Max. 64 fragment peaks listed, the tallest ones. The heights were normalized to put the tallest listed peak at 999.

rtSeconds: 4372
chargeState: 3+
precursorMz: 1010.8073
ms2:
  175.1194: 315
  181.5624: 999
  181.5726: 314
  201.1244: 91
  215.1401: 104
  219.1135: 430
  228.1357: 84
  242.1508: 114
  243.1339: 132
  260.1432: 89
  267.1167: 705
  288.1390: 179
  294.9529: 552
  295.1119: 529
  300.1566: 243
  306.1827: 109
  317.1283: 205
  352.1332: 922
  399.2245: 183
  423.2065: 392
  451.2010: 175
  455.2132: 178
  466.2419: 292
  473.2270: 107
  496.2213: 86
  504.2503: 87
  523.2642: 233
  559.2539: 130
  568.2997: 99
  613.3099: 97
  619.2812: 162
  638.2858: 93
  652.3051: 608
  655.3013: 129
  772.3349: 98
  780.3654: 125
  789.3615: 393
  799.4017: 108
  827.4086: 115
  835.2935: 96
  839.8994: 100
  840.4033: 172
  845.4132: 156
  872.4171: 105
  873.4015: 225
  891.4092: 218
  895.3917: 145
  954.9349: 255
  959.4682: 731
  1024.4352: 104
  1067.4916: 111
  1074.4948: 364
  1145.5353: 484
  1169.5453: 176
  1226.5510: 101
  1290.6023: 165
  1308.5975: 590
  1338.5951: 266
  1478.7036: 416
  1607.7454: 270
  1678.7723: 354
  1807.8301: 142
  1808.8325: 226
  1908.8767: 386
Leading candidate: YMGVIEGMQITEAEK(+42.01)YADK(+42.01)HGEGSFR, 90%
PTMs: acetylation on K15 and acetylation on K19 | Error: +3.4 ppm | Backbone bonds with an ion: 17 of 25 | Source protein: Broad-specificity phosphatase YOR283W (YOR283W, Q12040) | Location: 104-129 | Protein's organism: Saccharomyces cerevisiae | Measured neutral mass: 3029.400 Da
Fragment annotation: 175.1194 [y_1] | 215.1401 [int IT] | 242.1508 [int QI] | 243.1339 [int IE] | 267.1167 [a_2] | 288.1390 [int MGV] | 295.1119 [b_2] | 300.1566 [int EK(+42.01)] | 317.1283 [int GMQ] | 352.1332 [b_3] | 399.2245 [int GVIE] | 423.2065 [a_4] | 451.2010 [b_4] | 466.2419 [y_4] | 652.3051 [y_6] | 772.3349 [y_7-NH3] | 789.3615 [y_7] | 839.8994 [y_14++] | 840.4033 [y_14++ isotope] | 954.9349 [y_16++] | 959.4682 [y_8] | 1074.4948 [y_9] | 1145.5353 [y_10] | 1169.5453 [y_20++] | 1290.6023 [y_22++] | 1308.5975 [y_11] | 1478.7036 [y_12] | 1607.7454 [y_13] | 1678.7723 [y_14] | 1807.8301 [y_15] | 1808.8325 [y_15 isotope] | 1908.8767 [y_16]

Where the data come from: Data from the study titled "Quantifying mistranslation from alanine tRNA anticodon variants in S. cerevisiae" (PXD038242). Origin (species): Saccharomyces cerevisiae. Conditions of this sample: material: cells; medium: medium lacking leucine and uracil. The peptides come from proteins digested with trypsin. Instrument and fragmentation method: Orbitrap Eclipse, HCD.